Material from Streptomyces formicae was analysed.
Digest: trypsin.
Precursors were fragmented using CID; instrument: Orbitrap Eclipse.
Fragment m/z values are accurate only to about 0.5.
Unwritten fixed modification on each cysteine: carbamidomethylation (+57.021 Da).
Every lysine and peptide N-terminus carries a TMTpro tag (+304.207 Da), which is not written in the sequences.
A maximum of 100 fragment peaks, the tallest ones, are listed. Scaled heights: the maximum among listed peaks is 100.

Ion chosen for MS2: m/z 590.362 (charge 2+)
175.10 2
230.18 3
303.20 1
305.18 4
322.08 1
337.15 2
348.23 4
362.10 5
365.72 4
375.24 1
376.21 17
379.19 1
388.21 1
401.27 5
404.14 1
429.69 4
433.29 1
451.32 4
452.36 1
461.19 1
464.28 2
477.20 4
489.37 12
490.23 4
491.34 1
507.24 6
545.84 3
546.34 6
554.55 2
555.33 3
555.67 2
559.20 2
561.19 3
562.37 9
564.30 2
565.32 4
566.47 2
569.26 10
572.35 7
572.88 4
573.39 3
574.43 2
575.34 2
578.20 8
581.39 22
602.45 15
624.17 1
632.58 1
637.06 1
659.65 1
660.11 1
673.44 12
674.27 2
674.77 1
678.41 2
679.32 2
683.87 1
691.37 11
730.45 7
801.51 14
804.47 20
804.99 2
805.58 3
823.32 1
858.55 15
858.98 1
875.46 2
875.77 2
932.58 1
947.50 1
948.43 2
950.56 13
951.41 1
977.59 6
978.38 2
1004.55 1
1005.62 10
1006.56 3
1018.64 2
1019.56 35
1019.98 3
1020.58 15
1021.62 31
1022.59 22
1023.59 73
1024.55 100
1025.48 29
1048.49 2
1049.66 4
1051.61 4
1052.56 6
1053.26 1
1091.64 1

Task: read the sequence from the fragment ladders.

At charge 2+, a precursor m/z of 590.362 gives a neutral mass of 1178.709 Da.

The y ladder begins at 19.018 (water plus a proton) and is read from the C-terminus:
y1 175.10: +156.08 = R
y? 507.24: +332.14 = residues not identified by this step
y? 578.20: +70.96 = A
y? 691.37: +113.17 = L/I
y? 804.47: +113.10 = L/I
Taking the last y ion from MH+ leaves 375.25 = A with the terminal +304.21

Here is the b series, read from the N-terminus and starting from a proton (1.007):
b1 376.21: +375.20 = A with the terminal +304.21
b2 489.37: +113.16 = L/I
b3 602.45: +113.08 = L/I
b4 673.44: +70.99 = A
b5 730.45: +57.01 = G
b6 801.51: +71.06 = A
b7 858.55: +57.04 = G
b8 1005.62: +147.07 = F
MH+ minus water minus the last b ion: 156.09 = R

This spectrum was matched to ALLAGAGFR, which has a computed mass of 1178.710 Da. The masses do not tell L from I, so that choice is not read from the ladders.

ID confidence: confident
Fragment ions: 175.10: y1; 305.18: y2-NH3; 348.23: a1; 362.10: y3-NH3; 376.21: b1; 489.37: b2; 507.24: y5; 561.19: y6-NH3; 578.20: y6; 581.39: precursor-H2O^2; 602.45: b3; 673.44: b4; 691.37: y7; 730.45: b5; 801.51: b6; 804.47: y8; 858.55: b7; 977.59: a8; 1005.62: b8; 1006.56: b8 isotope